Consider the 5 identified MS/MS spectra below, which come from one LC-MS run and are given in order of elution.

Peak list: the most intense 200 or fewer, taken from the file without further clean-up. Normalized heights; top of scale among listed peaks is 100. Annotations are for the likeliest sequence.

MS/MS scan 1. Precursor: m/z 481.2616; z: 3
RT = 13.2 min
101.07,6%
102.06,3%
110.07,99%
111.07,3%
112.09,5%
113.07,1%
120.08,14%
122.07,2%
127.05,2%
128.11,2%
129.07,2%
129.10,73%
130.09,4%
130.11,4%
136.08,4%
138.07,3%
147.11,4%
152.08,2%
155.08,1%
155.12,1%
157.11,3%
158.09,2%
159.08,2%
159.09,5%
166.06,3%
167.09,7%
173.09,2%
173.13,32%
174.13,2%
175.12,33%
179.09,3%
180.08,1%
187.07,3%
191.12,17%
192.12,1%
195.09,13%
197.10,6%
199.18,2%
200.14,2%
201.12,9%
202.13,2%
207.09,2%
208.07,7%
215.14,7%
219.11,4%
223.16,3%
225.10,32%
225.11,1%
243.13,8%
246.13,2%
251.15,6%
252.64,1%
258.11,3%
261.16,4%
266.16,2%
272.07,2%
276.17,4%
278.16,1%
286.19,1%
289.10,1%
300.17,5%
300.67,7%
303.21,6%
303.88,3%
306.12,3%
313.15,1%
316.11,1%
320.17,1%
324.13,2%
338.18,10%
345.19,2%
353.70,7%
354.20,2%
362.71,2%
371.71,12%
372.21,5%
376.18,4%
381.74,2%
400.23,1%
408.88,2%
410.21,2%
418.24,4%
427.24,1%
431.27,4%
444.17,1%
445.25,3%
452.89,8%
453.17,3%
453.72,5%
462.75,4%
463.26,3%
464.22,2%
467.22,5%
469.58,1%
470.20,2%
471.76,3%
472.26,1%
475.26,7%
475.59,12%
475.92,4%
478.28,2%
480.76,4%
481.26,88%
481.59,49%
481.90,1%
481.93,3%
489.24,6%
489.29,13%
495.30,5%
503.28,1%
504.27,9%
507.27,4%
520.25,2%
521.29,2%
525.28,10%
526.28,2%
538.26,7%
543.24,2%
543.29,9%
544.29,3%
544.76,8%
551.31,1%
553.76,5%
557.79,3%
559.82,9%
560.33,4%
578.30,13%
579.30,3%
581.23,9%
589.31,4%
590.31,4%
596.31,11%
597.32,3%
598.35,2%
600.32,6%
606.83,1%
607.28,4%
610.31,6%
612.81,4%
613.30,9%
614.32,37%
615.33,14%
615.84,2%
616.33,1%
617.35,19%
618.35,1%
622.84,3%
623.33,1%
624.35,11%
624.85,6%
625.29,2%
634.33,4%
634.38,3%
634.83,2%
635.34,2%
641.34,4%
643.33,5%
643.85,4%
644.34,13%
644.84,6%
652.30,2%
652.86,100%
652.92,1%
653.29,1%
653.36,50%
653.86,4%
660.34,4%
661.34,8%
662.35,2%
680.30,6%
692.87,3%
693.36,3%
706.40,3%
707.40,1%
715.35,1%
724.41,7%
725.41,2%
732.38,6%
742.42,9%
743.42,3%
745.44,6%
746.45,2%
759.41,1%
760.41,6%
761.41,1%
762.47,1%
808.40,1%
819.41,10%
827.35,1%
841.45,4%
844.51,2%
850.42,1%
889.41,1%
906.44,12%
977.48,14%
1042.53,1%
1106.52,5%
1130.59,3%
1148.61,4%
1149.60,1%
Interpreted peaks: 101.07 = imm. Q; 102.06 = imm. E; 110.07 = imm. H; 111.07 = imm. H isotope; 112.09 = imm. R-NH3; 157.11 = y1-H2O; 158.09 = y1-NH3; 159.09 = imm. W; 167.09 = a2; 175.12 = y1; 195.09 = b2; 252.64 = y3-NH3^2; 306.12 = b3-H2O; 316.11 = internal-GEE; 324.13 = b3; 381.74 = y5^2; 431.27 = y6^2; 444.17 = internal-GEEQ; 453.17 = b4; 475.26 = precursor-H2O^3; 475.59 = precursor-NH3^3; 475.92 = precursor-NH3^3 isotope; 481.26 = precursor^3; 481.59 = precursor^3 isotope; 481.93 = precursor^3 2nd isotope; 495.30 = y7^2; 504.27 = y3-NH3; 521.29 = y3; 551.31 = y8-NH3^2; 559.82 = y8^2; 560.33 = y8^2 isotope; 581.23 = b5; 617.35 = y4-NH3; 618.35 = y4-NH3 isotope; 624.35 = y9^2; 624.85 = y9^2 isotope; 634.33 = b10^2; 634.38 = y4; 634.83 = b10^2 isotope; 643.85 = y10-H2O^2; 644.34 = y10-NH3^2; 644.84 = y10-NH3^2 isotope; 652.30 = a6; 652.86 = y10^2; 653.36 = y10^2 isotope; 653.86 = y10^2 2nd isotope; 680.30 = b6; 745.44 = y5-NH3; 746.45 = y5-NH3 isotope; 762.47 = y5; 808.40 = b7; 844.51 = y6-NH3
Matches:
1) HGEEQVKIW(kyn)RR [highly likely]
Taxon: Homo sapiens

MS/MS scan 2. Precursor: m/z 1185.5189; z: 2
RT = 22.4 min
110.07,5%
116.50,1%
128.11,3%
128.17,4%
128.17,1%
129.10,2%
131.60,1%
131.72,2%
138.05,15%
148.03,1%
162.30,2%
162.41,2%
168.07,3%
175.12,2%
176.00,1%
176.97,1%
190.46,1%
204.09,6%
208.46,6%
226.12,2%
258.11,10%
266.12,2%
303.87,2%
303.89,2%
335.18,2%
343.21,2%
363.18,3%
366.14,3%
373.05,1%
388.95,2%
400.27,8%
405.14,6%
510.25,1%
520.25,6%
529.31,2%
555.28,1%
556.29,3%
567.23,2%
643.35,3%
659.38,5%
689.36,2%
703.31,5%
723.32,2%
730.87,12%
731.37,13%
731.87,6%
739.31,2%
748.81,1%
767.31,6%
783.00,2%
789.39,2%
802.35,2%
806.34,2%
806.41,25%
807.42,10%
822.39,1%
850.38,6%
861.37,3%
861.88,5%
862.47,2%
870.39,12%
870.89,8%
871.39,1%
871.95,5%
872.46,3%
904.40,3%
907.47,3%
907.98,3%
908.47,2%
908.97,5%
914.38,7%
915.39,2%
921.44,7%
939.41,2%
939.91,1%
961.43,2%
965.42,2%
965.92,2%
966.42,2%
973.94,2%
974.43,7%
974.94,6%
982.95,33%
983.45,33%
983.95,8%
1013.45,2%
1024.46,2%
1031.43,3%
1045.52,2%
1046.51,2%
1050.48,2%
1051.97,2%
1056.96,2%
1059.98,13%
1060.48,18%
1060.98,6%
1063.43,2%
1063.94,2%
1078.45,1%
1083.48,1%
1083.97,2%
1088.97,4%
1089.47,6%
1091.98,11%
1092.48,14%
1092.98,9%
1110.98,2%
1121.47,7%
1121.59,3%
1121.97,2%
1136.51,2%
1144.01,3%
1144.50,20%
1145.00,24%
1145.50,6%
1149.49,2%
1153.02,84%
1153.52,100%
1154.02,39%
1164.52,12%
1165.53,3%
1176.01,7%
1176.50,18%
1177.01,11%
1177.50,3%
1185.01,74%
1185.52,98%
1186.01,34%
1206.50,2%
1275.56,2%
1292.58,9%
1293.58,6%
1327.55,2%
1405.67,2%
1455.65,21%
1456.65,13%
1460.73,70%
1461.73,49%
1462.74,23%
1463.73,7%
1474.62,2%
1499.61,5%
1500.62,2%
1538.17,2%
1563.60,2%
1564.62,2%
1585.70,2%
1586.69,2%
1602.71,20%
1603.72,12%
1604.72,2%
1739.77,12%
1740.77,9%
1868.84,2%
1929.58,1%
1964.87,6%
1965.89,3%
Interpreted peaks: 110.07 = imm. H; 129.10 = y1-H2O; 258.11 = b3; 363.18 = internal-PQH; 400.27 = y3; 405.14 = b4; 510.25 = internal-PQHF; 529.31 = y4; 643.35 = y5; 703.31 = b7-CH4SO; 739.31 = a7; 767.31 = b7; 789.39 = y6-NH3; 806.41 = y6; 807.42 = y6 isotope; 850.38 = b8-CH4SO; 861.88 = y13-NH3^2; 870.39 = y13^2; 870.89 = y13^2 isotope; 871.39 = y13^2 2nd isotope; 914.38 = b8; 921.44 = y7; 973.94 = y15-H2O^2; 974.43 = y15-NH3^2; 974.94 = y15-NH3^2 isotope; 982.95 = y15^2; 983.45 = y15^2 isotope; 983.95 = y15^2 2nd isotope; 1013.45 = b9-CH4SO; 1050.48 = y8; 1059.98 = y17-CH4SO^2; 1060.48 = y17-CH4SO^2 isotope; 1060.98 = y17-CH4SO^2 2nd isotope; 1063.43 = b17^2; 1063.94 = b17^2 isotope; 1091.98 = y17^2; 1092.48 = y17^2 isotope; 1092.98 = y17^2 2nd isotope; 1149.49 = y18^2; 1153.02 = precursor-CH4SO^2; 1153.52 = precursor-CH4SO^2 isotope; 1154.02 = precursor-CH4SO^2 2nd isotope; 1164.52 = y9; 1165.53 = y9 isotope; 1176.01 = precursor-H2O^2; 1176.50 = precursor-NH3^2; 1177.01 = precursor-NH3^2 isotope; 1177.50 = precursor-NH3^2 2nd isotope; 1185.01 = precursor^2; 1185.52 = precursor^2 isotope; 1275.56 = y10-NH3; 1292.58 = y10; 1293.58 = y10 isotope; 1455.65 = y11; 1456.65 = y11 isotope; 1499.61 = b13-CH4SO; 1500.62 = b13-CH4SO isotope; 1563.60 = b13; 1585.70 = y12-NH3; 1602.71 = y12; 1603.72 = y12 isotope; 1604.72 = y12 2nd isotope; 1739.77 = y13; 1740.77 = y13 isotope; 1964.87 = y15; 1965.89 = y15 isotope
Matches:
1) ADAM(ox)PQHFYQNEDYNERPK as its M+1 isotope [almost certain]
Taxon: Homo sapiens

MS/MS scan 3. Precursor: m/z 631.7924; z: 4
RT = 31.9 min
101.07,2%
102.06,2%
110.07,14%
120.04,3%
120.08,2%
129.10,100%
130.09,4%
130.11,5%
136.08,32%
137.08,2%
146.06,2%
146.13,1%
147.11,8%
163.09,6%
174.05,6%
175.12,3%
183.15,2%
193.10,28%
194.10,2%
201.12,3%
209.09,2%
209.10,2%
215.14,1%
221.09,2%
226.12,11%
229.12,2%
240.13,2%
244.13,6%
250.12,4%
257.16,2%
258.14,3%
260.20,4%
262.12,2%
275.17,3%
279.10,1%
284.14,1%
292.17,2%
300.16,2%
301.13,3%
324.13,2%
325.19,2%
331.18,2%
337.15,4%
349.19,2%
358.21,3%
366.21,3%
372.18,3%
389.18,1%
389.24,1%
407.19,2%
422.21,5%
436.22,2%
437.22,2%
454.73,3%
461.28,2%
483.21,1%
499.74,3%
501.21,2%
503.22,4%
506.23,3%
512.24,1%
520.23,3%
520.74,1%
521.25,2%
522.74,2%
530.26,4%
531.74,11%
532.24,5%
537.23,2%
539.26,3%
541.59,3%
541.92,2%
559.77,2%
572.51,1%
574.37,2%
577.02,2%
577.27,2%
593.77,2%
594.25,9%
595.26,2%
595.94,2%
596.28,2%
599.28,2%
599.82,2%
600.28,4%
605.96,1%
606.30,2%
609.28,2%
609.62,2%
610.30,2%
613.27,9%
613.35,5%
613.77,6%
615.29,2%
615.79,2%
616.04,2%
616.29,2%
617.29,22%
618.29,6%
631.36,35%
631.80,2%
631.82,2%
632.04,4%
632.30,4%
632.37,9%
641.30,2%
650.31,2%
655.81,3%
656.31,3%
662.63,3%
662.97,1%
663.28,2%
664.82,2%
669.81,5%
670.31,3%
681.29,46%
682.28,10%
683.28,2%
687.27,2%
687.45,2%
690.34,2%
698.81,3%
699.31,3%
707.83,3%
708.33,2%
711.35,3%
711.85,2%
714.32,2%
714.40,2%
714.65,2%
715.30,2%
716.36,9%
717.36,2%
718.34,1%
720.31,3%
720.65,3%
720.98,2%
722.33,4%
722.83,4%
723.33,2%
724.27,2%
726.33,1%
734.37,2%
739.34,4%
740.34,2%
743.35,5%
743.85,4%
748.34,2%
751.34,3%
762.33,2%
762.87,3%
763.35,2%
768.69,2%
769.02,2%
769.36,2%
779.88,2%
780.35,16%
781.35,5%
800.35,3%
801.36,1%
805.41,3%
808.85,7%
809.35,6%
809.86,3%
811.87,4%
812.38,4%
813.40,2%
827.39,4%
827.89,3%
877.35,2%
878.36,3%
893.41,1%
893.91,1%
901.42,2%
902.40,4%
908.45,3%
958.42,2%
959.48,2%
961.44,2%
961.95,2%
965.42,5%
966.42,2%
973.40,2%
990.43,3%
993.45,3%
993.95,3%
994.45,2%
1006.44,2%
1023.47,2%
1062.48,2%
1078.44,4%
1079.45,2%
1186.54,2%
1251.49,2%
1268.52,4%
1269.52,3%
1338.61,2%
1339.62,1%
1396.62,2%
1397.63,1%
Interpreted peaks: 101.07 = imm. Q; 102.06 = imm. E; 110.07 = imm. H; 129.10 = y1-H2O; 130.09 = y1-NH3; 130.11 = y1-H2O isotope; 136.08 = imm. Y; 137.08 = imm. Y isotope; 147.11 = y1; 193.10 = a2; 194.10 = a2 isotope; 201.12 = internal-DI-CO; 209.10 = internal-HA; 221.09 = b2; 229.12 = internal-DI; 244.13 = internal-DK; 257.16 = y2-H2O; 258.14 = y2-NH3; 262.12 = internal-W(kyn)A; 275.17 = y2; 279.10 = internal-YD; 292.17 = internal-YK; 300.16 = internal-ADI; 301.13 = internal-YH; 324.13 = internal-HAD; 331.18 = b3-H2O; 349.19 = b3; 358.21 = y3-CH4SO; 407.19 = internal-YDK; 422.21 = y3; 437.22 = internal-HADI; 454.73 = y8^2; 501.21 = internal-AEYH; 512.24 = y9^2; 520.23 = b8^2; 520.74 = b8^2 isotope; 521.25 = b4-H2O; 530.26 = y5-CH4SO; 537.23 = y4; 539.26 = b4; 541.59 = y14^3; 541.92 = y14^3 isotope; 593.77 = y10^2; 594.25 = y5; 595.26 = y5 isotope; 595.94 = y15^3; 596.28 = y15^3 isotope; 610.30 = b5; 613.27 = b10^2; 613.77 = b10^2 isotope; 615.29 = b15^3; 615.79 = precursor-CH4SO^4; 616.04 = precursor-CH4SO^4 isotope; 616.29 = precursor-CH4SO^4 2nd isotope; 617.29 = y6-CH4SO; 618.29 = y6-CH4SO isotope; 650.31 = y11^2; 662.63 = y17^3; 662.97 = y17^3 isotope; 669.81 = b11^2; 670.31 = b11^2 isotope; 681.29 = y6; 682.28 = y6 isotope; 683.28 = y6 2nd isotope; 699.31 = y12-NH3^2; 707.83 = y12^2; 708.33 = y12^2 isotope; 711.35 = a6; 716.36 = y7-CH4SO; 717.36 = y7-CH4SO isotope; 739.34 = b6; 740.34 = b6 isotope; 743.35 = y13^2; 743.85 = y13^2 isotope; 751.34 = b12^2; 768.69 = y19^3; 769.02 = y19^3 isotope; 769.36 = y19^3 2nd isotope; 779.88 = y14-CH4SO^2; 780.35 = y7; 781.35 = y7 isotope; 808.85 = b13^2; 809.35 = b13^2 isotope; 809.86 = b13^2 2nd isotope; 811.87 = y14^2; 812.38 = y14^2 isotope; 893.41 = y15^2; 893.91 = y15^2 isotope; 902.40 = b7; 908.45 = y8; 959.48 = y9-CH4SO; 961.44 = y17-CH4SO^2; 961.95 = y17-CH4SO^2 isotope; 993.45 = y17^2; 993.95 = y17^2 isotope; 994.45 = y17^2 2nd isotope; 1006.44 = y9-NH3; 1023.47 = y9; 1186.54 = y10; 1338.61 = b11; 1339.62 = b11 isotope
Matches:
1) GYKW(kyn)AEYHADIYDKVSGDM(ox)QK [highly likely]
Taxon: Homo sapiens

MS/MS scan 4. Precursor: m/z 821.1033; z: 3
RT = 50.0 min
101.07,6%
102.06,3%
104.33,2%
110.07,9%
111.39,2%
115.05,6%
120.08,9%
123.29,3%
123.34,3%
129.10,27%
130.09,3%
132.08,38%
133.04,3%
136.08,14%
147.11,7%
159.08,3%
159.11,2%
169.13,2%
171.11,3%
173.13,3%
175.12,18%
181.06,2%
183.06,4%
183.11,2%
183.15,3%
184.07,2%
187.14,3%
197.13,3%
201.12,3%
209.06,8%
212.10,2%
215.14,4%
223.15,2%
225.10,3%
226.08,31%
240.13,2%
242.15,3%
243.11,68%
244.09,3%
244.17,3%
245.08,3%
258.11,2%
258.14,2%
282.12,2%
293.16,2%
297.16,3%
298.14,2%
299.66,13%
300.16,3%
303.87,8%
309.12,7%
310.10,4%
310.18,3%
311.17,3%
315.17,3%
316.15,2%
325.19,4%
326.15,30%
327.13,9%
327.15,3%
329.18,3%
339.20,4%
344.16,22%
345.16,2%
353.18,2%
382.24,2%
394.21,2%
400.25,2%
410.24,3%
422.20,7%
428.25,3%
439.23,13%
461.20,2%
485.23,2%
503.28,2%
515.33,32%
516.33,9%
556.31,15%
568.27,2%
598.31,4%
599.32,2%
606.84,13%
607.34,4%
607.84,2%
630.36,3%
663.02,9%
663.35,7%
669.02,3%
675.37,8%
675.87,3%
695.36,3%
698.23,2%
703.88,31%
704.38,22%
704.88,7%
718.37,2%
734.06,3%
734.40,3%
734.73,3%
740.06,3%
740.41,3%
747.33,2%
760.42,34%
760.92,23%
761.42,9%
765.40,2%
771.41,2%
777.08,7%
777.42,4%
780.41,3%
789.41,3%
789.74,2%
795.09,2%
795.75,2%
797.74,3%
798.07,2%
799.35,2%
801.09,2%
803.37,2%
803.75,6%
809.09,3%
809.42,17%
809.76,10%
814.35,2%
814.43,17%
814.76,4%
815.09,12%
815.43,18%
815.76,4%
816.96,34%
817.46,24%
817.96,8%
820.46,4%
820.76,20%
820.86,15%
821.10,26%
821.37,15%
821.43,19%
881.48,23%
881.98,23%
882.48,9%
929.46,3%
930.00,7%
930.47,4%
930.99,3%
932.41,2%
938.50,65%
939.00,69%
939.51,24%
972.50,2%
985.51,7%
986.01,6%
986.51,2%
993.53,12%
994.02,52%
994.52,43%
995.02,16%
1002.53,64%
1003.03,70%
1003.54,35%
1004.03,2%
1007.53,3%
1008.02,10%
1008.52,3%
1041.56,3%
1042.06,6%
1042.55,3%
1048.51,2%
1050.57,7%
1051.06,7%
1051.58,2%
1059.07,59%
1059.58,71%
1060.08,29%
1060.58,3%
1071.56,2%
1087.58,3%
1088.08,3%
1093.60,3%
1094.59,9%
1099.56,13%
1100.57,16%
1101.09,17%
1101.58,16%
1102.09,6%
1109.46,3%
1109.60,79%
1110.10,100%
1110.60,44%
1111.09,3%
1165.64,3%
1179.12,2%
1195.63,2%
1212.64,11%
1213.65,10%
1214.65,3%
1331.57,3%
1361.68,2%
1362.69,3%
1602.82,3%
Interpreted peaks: 101.07 = imm. Q; 102.06 = imm. E; 110.07 = imm. H; 171.11 = internal-LG; 175.12 = y1; 187.14 = internal-TL-CO; 197.13 = internal-TL-H2O; 215.14 = internal-TL; 225.10 = b2-H2O; 226.08 = b2-NH3; 242.15 = internal-LQ; 243.11 = b2; 244.09 = internal-NE; 245.08 = internal-ED; 326.15 = b3-H2O; 327.13 = b3-NH3; 327.15 = b3-H2O isotope; 344.16 = b3; 345.16 = b3 isotope; 439.23 = b4-H2O; 485.23 = internal-LQNE; 515.33 = y4; 516.33 = y4 isotope; 556.31 = y9^2; 568.27 = b5-NH3; 606.84 = y10^2; 607.34 = y10^2 isotope; 607.84 = y10^2 2nd isotope; 630.36 = y5; 675.37 = y11^2; 675.87 = y11^2 isotope; 695.36 = y12-NH3^2; 703.88 = y12^2; 704.38 = y12^2 isotope; 704.88 = y12^2 2nd isotope; 740.06 = y19^3; 760.42 = y13^2; 760.92 = y13^2 isotope; 761.42 = y13^2 2nd isotope; 815.09 = precursor-NH3^3; 815.43 = precursor-NH3^3 isotope; 815.76 = precursor-NH3^3 2nd isotope; 816.96 = y14^2; 817.46 = y14^2 isotope; 817.96 = y14^2 2nd isotope; 820.76 = precursor^3; 821.10 = precursor^3 isotope; 821.43 = precursor^3 2nd isotope; 881.48 = y15^2; 881.98 = y15^2 isotope; 882.48 = y15^2 2nd isotope; 930.00 = y16-NH3^2; 938.50 = y16^2; 939.00 = y16^2 isotope; 939.51 = y16^2 2nd isotope; 993.53 = y17-H2O^2; 994.02 = y17-NH3^2; 994.52 = y17-NH3^2 isotope; 995.02 = y17-NH3^2 2nd isotope; 1002.53 = y17^2; 1003.03 = y17^2 isotope; 1003.54 = y17^2 2nd isotope; 1050.57 = y18-NH3^2; 1051.06 = y18-NH3^2 isotope; 1059.07 = y18^2; 1059.58 = y18^2 isotope; 1060.08 = y18^2 2nd isotope; 1060.58 = y18^2 3rd isotope; 1094.59 = y9-NH3; 1101.09 = y19-NH3^2; 1101.58 = y19-NH3^2 isotope; 1102.09 = y19-NH3^2 2nd isotope; 1109.60 = y19^2; 1110.10 = y19^2 isotope; 1110.60 = y19^2 2nd isotope; 1111.09 = y19^2 3rd isotope; 1602.82 = b14
Matches:
1) NQTLQNEILGHTPRVEDVLQR as its M+1 isotope [almost certain]
Taxon: Homo sapiens

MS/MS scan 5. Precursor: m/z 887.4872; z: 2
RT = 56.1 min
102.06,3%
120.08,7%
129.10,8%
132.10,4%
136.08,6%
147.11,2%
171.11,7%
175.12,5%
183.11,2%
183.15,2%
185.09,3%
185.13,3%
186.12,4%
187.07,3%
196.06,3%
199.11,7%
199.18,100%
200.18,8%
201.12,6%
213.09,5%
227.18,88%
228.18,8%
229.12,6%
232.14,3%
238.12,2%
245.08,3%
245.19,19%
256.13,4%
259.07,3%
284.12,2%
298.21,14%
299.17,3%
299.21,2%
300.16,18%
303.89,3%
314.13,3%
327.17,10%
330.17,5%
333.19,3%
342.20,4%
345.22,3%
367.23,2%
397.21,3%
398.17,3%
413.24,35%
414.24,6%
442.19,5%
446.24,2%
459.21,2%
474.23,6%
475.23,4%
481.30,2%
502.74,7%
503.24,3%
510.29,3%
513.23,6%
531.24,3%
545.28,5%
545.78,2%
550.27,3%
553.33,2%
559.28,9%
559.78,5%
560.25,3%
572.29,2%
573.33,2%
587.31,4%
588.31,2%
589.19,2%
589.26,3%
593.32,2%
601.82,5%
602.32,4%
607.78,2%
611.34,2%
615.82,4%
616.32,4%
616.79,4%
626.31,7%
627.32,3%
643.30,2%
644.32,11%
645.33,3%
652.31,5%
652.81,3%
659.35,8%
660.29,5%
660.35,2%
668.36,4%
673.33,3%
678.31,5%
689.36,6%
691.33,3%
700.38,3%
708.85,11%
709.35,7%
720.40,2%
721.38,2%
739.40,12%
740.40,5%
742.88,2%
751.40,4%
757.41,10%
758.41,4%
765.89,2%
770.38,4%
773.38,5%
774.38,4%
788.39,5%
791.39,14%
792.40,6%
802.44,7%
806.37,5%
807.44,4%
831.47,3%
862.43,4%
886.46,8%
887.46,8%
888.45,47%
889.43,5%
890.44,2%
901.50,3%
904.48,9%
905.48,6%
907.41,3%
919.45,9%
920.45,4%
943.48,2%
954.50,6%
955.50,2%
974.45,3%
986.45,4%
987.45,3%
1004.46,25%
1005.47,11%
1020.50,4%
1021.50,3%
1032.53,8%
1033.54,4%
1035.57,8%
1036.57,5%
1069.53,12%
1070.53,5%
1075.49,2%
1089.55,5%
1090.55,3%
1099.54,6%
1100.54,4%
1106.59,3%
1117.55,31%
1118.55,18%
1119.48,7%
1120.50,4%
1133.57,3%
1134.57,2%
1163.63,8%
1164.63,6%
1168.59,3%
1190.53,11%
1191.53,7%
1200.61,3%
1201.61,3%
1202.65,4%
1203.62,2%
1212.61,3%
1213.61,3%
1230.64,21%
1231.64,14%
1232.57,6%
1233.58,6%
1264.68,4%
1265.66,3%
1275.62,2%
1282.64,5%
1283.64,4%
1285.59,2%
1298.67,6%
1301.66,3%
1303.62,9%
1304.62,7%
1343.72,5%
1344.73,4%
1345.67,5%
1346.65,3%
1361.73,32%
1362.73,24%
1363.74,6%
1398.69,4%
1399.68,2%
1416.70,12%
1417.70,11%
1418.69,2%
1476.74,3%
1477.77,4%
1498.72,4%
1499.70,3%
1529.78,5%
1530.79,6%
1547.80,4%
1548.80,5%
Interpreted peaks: 102.06 = imm. E; 120.08 = imm. F; 132.10 = y1; 171.11 = internal-PT-CO; 185.09 = internal-DP-CO; 185.13 = internal-LA; 186.12 = internal-GK; 187.07 = internal-AD; 199.11 = internal-PT; 199.18 = a2; 200.18 = a2 isotope; 201.12 = internal-DL-CO; 213.09 = internal-DP; 227.18 = b2; 228.18 = b2 isotope; 229.12 = internal-DL; 238.12 = internal-PTG-H2O; 245.19 = y2; 256.13 = internal-PTG; 284.12 = internal-ADP; 298.21 = b3; 299.21 = b3 isotope; 300.16 = internal-LAD; 314.13 = internal-DPT; 327.17 = internal-PTGA; 330.17 = internal-TDL; 333.19 = internal-FGK; 342.20 = internal-DLL; 397.21 = internal-LADP; 413.24 = b4; 414.24 = b4 isotope; 459.21 = internal-ETDL; 474.23 = internal-PTGAF; 510.29 = b5; 593.32 = b6-H2O; 611.34 = b6; 668.36 = b7; 708.85 = b14^2; 709.35 = b14^2 isotope; 721.38 = b8-H2O; 739.40 = b8; 740.40 = b8 isotope; 765.89 = y15-NH3^2; 831.47 = y7; 1035.57 = y9; 1036.57 = y9 isotope; 1163.63 = y11; 1164.63 = y11 isotope; 1264.68 = y12; 1343.72 = y13-H2O; 1344.73 = y13-H2O isotope; 1361.73 = y13; 1362.73 = y13 isotope; 1363.74 = y13 2nd isotope; 1398.69 = b14-H2O; 1416.70 = b14; 1417.70 = b14 isotope; 1529.78 = b15; 1530.79 = b15 isotope; 1547.80 = y15; 1548.80 = y15 isotope
Matches:
1) LLADPTGAFGKETDLLL [almost certain]
Taxon: Homo sapiens

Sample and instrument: The sample is from Homo sapiens. For digestion, trypsin was used. Recorded with HCD fragmentation (instrument: Q Exactive).